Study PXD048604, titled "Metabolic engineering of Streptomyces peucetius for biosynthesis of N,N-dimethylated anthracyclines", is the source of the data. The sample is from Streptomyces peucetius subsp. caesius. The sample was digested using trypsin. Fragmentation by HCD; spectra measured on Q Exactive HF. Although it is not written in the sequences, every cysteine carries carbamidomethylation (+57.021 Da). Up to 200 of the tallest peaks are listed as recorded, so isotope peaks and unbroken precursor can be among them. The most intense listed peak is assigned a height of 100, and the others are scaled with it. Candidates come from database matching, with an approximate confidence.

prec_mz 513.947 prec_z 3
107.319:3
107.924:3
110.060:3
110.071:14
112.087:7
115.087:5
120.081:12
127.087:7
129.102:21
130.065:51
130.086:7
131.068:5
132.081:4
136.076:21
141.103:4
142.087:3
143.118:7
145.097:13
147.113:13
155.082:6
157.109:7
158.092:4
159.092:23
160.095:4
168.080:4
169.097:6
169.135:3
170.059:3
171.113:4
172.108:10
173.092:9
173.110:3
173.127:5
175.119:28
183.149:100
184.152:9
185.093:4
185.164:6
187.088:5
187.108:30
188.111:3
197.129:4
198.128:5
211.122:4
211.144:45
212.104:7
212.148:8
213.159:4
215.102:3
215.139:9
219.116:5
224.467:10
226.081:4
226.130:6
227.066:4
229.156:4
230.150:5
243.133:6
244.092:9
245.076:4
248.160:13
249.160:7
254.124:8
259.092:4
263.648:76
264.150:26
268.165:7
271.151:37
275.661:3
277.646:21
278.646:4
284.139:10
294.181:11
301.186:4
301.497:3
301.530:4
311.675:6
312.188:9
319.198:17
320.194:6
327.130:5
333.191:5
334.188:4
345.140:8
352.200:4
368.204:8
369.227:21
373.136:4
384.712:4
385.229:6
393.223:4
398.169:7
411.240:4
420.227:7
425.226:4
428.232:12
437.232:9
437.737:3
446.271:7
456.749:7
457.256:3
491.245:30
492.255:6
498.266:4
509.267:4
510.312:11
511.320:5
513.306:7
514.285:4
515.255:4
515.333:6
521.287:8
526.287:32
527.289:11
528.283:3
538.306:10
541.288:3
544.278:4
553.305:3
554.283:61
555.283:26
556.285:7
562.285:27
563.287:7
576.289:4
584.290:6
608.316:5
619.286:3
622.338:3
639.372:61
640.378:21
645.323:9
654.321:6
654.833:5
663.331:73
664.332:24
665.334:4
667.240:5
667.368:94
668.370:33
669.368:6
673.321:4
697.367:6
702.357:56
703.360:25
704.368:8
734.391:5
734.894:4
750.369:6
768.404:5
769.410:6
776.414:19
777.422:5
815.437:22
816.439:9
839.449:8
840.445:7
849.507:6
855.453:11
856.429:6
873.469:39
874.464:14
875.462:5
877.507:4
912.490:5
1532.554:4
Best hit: RNPWLPLTAGDATK
Chance of being right: 0.99
Elemental formula: C69H110N20O20; Protein match: Demethylmenaquinone methyltransferase (menG, A0ABY6I9N3); Precursor neutral mass: 1538.819 Da; Residues whose order the peaks leave open: R1-N2, G10-D11
Peak identities:
* 147.113 = y1
* 248.160 = y2
* 319.198 = y3
* 491.245 = y5
* 562.285 = y6
* 663.331 = y7
* 776.414 = y8
* 873.469 = y9
* 271.151 = b2
* 368.204 = b3
* 554.283 = b4
* 277.646 = b4^2+
* 667.368 = b5
* 334.188 = b5^2+
* 877.507 = b7
* 697.367 = b13^2+
* 129.102 = y1-H2O
* 130.086 = y1-NH3
* 230.150 = y2-H2O
* 301.186 = y3-H2O
* 544.278 = y6-H2O
* 645.323 = y7-H2O
* 855.453 = y9-H2O
* 428.232 = y9-H2O^2+
* 254.124 = b2-NH3
* 526.287 = a4
* 639.372 = a5
* 849.507 = a7
* 244.092 = internal-AGD
* 345.140 = internal-TAGD
* 112.087 = immonium R-NH3
* 159.092 = immonium W
* 160.095 = immonium W iso1
* 527.289 = a4 iso1
* 555.283 = b4 iso1
* 556.285 = b4 iso2
* 563.287 = y6 iso1
* 640.378 = a5 iso1
* 664.332 = y7 iso1
* 665.334 = y7 iso2
* 668.370 = b5 iso1
* 669.368 = b5 iso2
* 777.422 = y8 iso1